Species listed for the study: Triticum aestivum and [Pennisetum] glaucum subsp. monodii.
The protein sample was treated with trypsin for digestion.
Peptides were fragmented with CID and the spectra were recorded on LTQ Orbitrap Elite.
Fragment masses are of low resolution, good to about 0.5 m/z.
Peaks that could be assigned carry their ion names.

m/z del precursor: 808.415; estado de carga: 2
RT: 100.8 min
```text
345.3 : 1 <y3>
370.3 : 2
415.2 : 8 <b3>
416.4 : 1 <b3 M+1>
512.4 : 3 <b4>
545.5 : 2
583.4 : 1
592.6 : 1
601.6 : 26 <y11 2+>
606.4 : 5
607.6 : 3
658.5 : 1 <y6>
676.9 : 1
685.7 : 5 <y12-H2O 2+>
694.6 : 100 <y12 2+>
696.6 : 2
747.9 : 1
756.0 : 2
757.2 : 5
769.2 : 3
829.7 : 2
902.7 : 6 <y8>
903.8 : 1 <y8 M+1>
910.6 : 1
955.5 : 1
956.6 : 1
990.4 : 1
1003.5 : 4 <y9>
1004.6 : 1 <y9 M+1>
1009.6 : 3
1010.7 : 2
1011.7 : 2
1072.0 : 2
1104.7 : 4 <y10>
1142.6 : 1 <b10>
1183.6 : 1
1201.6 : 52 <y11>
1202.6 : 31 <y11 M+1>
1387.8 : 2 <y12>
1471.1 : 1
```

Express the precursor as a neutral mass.
That works out to 1614.815 Da: (m/z − 1.00728) × 2.

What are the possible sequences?
DIWPTTDEIAEVVK - 0.99

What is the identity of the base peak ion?
At m/z 694.6 the ion is y12 2+, which denotes the last 12 residues (WPTTDEIAEVVK), charge 2+.

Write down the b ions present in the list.
b3, b4 and b10.